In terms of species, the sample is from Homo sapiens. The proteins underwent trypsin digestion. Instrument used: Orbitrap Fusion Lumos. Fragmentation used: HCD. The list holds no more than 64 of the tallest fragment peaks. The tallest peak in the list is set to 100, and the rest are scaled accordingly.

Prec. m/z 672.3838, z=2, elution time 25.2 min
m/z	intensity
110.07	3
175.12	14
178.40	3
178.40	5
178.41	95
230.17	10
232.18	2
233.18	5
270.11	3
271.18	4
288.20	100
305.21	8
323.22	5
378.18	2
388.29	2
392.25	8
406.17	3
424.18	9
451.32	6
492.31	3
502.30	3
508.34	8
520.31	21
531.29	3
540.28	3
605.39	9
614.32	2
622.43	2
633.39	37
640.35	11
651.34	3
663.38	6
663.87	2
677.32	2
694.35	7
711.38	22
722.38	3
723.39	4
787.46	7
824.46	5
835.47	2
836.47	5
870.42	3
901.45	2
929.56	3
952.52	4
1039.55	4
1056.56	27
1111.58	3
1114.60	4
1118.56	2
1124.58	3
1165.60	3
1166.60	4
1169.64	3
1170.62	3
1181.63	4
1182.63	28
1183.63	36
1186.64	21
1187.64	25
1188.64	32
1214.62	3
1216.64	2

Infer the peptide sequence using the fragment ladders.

At charge 2+, a precursor m/z of 672.3838 gives a neutral mass of 1342.753 Da.

The y ions, taken from the C-terminus, build up from water plus a proton (19.018):
y1 175.12: +156.10 = R
y2 288.20: +113.08 = L/I
y? 614.32: +326.12 = perhaps Y + Y
y? 711.38: +97.06 = P
y? 824.46: +113.08 = L/I
y? 952.52: +128.06 = Q
From the last y ion up to MH+: 391.24 = S with the terminal +304.21

The b ladder begins at 1.007 (a proton) and is read from the N-terminus:
b1 392.25: +391.24 = S with the terminal +304.21
b2 520.31: +128.06 = Q
b3 633.39: +113.08 = L/I
b5 787.46: +154.07 = a gap consistent with G + P
b? 1056.56: +269.10 = a stretch that the mass alone does not identify
b? 1169.64: +113.08 = L/I
Step from the last b ion to MH+ less water: 156.11 = R

Across the two ladders, b 787.46 to the complement of y 614.32: 57.01 = G

Putting the steps together: [+304.2071]-SQLPG{269.10}LR. This is not a full sequence. Mass does not tell L from I, so L stands for either.

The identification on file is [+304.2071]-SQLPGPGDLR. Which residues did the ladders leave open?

269.10 Da is PGD, whose residues add up to 269.101.
Whole peptide: calculated 1342.753 Da, measured 1342.753.

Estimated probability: 99%
Explained peaks: y1 175.12 | PGD internal 270.11 | y2-17 271.18 | y2 288.20 | whole tag 305.21 | b1 392.25 | PGPGD internal 424.18 | a2 492.31 | b2-18 502.30 | b2 520.31 | y5-17 540.28 | a3 605.39 | y6 614.32 | b3 633.39 | prec-18^2+ 663.38 | prec-17^2+ 663.87 | y7-17 694.35 | y7 711.38 | b5 787.46 | y8 824.46 | y9 952.52 | b8 1056.56 | b9 1169.64